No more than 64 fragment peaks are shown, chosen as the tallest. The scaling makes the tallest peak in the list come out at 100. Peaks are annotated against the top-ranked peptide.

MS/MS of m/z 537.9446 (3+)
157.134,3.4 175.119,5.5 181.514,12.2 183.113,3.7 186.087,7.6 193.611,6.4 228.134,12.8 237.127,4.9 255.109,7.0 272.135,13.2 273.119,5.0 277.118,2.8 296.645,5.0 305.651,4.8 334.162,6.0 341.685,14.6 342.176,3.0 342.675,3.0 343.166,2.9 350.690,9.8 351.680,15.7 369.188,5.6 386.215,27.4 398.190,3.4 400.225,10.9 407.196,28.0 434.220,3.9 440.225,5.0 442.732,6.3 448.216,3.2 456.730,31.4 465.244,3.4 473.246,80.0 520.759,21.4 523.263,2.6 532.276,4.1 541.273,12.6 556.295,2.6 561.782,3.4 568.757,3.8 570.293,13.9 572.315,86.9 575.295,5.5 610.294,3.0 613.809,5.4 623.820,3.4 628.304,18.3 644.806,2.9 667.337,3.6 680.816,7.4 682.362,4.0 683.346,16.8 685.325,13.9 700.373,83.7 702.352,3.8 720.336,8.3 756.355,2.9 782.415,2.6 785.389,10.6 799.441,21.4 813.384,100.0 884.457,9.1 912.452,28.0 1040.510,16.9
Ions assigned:
m/z 175.12: y1
m/z 386.22: y3
m/z 193.61: y3 2+
m/z 473.25: y4
m/z 237.13: y4 2+
m/z 572.32: y5
m/z 700.37: y6
m/z 350.69: y6 2+
m/z 799.44: y7
m/z 400.23: y7 2+
m/z 272.14: b2
m/z 369.19: b3
m/z 440.23: b4
m/z 541.27: b5
m/z 628.30: b6
m/z 685.33: b7
m/z 343.17: b7 2+
m/z 813.38: b8
m/z 407.20: b8 2+
m/z 912.45: b9
m/z 456.73: b9 2+
m/z 1040.51: b10
m/z 520.76: b10 2+
m/z 570.29: b11 2+
m/z 613.81: b12 2+
m/z 682.36: y6-H2O
m/z 683.35: y6-NH3
m/z 341.69: y6-H2O 2+
m/z 342.18: y6-NH3 2+
m/z 782.42: y7-NH3
m/z 255.11: b2-NH3
m/z 523.26: b5-H2O
m/z 610.29: b6-H2O
m/z 305.65: b6-H2O 2+
m/z 334.16: b7-H2O 2+
m/z 398.19: b8-H2O 2+
m/z 448.22: b9-NH3 2+
m/z 561.78: b11-NH3 2+
m/z 785.39: a8
m/z 884.46: a9
m/z 186.09: int GQ
m/z 228.13: int QV
m/z 273.12: int SGQ
Sequence: DRPATSGQVQVSPNR, confident, 99%
Calculated mass: 1610.8125 Da
Explained intensity: 88%
From protein: Cyclic nucleotide-binding domain-containing protein (CHLRE_06g278650v5, A0A2K3DPH1)
Protein positions: 610-624
Residues whose order the peaks leave open: D1-R2, P13-N14

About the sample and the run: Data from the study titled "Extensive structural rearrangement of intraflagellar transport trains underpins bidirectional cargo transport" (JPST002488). Species sampled: Chlamydomonas reinhardtii. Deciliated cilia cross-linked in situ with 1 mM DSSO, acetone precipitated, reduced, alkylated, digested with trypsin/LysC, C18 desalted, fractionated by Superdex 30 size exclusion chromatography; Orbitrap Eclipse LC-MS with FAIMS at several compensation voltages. Conditions of this sample: strain: CC-4422 (dhc1b-3, mt+); genotype: dhc1b-3 temperature-sensitive dynein-2 heavy chain mutant; material: cilia; treatment: 34 °C for 10 hours, in situ DSSO cross-linking; medium: Tris-acetate-phosphate (TAP); extract: DSSO cross-linked peptides, size exclusion chromatography fraction; fraction: SEC B12. Digested with trypsin. Analysis was carried out on Orbitrap Eclipse.